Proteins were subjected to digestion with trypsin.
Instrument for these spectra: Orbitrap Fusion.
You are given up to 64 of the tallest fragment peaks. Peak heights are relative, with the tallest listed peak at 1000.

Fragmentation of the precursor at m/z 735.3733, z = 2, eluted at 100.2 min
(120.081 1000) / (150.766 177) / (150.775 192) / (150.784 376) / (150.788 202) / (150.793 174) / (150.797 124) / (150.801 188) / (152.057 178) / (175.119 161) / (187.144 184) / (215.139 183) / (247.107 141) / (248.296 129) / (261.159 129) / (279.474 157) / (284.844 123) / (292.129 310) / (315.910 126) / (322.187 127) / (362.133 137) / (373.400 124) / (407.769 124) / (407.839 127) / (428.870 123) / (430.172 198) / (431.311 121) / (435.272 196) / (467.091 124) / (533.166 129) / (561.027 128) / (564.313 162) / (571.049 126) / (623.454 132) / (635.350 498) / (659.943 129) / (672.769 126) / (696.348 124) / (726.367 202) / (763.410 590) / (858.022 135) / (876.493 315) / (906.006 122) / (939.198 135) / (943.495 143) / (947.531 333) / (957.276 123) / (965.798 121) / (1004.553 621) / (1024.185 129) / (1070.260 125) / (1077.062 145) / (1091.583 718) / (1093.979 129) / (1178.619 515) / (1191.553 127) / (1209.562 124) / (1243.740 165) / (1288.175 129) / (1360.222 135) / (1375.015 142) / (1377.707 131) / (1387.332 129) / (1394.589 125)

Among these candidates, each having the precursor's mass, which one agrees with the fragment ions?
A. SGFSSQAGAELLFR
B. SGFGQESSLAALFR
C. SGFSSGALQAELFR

The peptide is SGFSSGALQAELFR (C).

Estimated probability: 0.99
Ion assignments: 120.081 is F immonium; 175.119 is y1+; 261.159 is int(LF); 292.129 is b3+; 322.187 is y2+; 435.272 is y3+; 564.313 is y4+; 635.350 is y5+; 726.367 is precursor-H2O++; 763.410 is y6+; 876.493 is y7+; 947.531 is y8+; 1004.553 is y9+; 1091.583 is y10+; 1178.619 is y11+